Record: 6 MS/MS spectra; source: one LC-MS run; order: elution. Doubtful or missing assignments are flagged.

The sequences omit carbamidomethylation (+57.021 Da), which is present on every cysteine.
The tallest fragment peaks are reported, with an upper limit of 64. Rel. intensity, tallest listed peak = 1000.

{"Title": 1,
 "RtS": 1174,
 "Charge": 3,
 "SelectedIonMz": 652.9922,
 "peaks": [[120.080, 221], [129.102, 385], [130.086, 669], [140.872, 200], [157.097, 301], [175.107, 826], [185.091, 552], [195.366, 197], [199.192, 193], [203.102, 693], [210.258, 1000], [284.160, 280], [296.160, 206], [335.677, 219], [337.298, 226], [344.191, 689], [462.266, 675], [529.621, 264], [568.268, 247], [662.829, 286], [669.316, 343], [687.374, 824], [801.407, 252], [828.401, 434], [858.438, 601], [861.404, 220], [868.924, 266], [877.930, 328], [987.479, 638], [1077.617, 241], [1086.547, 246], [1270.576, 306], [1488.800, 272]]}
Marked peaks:
462.266 → y4
687.374 → y6
344.191 → y6++
858.438 → y8
987.479 → y9
1086.547 → y10
662.829 → y12++
828.401 → y15++
877.930 → y16++
203.102 → b2
1270.576 → b12
335.677 → y6-NH3++
868.924 → y16-H2O++
185.091 → b2-H2O
284.160 → b3-H2O
175.107 → a2
Proposed peptide: TTVTETHTVEGNPQSVTR
Confidence: very high
Cleavages seen: 8 of 17; Residues the ladder does not order: T4-T6, H7-T8, G11-N12, P13-Q14, S15-R18

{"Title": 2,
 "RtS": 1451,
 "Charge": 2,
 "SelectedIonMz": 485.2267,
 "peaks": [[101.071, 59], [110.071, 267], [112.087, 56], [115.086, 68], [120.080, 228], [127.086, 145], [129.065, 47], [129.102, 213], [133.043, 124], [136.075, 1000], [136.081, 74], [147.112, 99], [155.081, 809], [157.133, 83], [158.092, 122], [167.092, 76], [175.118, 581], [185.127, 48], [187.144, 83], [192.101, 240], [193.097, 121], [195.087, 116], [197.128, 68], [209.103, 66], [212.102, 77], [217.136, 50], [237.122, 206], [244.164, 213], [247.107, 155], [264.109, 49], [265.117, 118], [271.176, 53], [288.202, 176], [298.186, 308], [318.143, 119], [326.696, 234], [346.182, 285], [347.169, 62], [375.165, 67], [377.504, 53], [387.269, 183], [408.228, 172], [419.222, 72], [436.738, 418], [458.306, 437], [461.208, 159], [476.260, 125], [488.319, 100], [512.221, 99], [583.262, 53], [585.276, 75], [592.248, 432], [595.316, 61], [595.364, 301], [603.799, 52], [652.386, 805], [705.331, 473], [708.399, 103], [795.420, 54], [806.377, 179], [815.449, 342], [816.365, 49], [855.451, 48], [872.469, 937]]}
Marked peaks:
175.118 → y1
346.182 → y3
461.208 → y4
592.248 → y5
705.331 → y6
806.377 → y7
265.117 → b2
158.092 → y1-NH3
247.107 → b2-H2O
237.122 → a2
112.087 → imm R-NH3
136.075 → imm Y
Proposed peptide: YTIMDGNR
Confidence: very high
Cleavages seen: 6 of 7; Residues the ladder does not order: G6-N7

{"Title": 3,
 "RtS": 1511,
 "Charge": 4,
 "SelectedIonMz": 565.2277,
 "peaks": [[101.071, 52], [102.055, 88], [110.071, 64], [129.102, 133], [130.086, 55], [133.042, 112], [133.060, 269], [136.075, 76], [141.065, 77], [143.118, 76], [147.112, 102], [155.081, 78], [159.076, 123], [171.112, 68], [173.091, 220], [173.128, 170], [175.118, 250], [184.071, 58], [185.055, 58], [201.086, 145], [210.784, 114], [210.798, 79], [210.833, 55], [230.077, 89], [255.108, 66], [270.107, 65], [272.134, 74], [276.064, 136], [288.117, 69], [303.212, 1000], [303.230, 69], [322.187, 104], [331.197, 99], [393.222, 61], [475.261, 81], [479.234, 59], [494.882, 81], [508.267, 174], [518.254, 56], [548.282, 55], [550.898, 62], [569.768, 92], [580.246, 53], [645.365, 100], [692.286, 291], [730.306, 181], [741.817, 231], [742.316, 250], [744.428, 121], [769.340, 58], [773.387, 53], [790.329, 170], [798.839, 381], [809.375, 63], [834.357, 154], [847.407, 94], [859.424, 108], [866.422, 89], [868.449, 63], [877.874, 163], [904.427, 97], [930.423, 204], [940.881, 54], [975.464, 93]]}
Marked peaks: -
Proposed peptide: none found

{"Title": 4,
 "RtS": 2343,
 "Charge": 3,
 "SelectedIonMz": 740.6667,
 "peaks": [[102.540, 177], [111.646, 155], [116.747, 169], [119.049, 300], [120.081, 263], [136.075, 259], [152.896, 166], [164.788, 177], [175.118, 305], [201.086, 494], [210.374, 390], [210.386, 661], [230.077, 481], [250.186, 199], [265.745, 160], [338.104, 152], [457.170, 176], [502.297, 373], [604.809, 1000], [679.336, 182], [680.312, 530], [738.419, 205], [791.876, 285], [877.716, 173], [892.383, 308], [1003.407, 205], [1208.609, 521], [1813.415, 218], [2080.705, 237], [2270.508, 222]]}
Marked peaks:
175.118 → y1
502.297 → y4
738.419 → y6
1208.609 → y10
604.809 → y10++
791.876 → y14++
230.077 → b2
457.170 → b5-H2O
136.075 → imm Y
Proposed peptide: DNSGTYSASEPNCVHVVIDR
Confidence: high
Cleavages seen: 6 of 19; Residues the ladder does not order: D1-N2, S3-Y6, S7-E10, P11-V14, H15-V16, V17-D19

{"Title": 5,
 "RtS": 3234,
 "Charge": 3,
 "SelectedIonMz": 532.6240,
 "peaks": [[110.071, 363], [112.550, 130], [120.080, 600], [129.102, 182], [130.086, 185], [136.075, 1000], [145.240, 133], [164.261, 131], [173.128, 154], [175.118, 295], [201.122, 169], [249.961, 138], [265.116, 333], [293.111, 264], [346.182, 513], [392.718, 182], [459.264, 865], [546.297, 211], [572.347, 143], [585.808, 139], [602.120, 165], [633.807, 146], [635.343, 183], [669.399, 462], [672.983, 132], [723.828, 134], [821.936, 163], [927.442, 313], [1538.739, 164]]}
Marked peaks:
175.118 → y1
346.182 → y3
459.264 → y4
572.347 → y5
669.399 → y6
392.718 → y7++
546.297 → y10++
293.111 → b2
927.442 → b8
265.116 → a2
110.071 → imm H
136.075 → imm Y
Proposed peptide: YEVLHGIDPLLGNR
Confidence: very high
Cleavages seen: 8 of 13; Residues the ladder does not order: Y1-E2, V3-L4, H5-I7, G12-N13

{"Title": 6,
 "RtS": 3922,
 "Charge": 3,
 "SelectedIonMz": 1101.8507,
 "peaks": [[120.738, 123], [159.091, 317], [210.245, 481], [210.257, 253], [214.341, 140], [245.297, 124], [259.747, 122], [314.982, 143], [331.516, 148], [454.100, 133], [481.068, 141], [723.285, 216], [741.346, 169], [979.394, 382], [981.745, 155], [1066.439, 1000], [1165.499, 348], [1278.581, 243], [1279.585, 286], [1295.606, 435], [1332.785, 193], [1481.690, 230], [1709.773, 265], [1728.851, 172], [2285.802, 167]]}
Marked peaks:
723.285 → y5
979.394 → y8
1066.439 → y9
1165.499 → y10
1278.581 → y11
1295.606 → b12
1481.690 → b13
741.346 → b13++
1709.773 → b15
159.091 → imm W
1279.585 → y11 M+1
Proposed peptide: FAHPQSPVTCVAWLDNTTLVSGAQDCCLR
Confidence: high
Cleavages seen: 8 of 28; Residues the ladder does not order: F1-A12, L14-D15, N16-T18, G22-Q24, D25-R29

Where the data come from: The biological material was derived from Actinia fragacea. Protein digestion was performed with trypsin. Spectra were acquired on Q Exactive HF.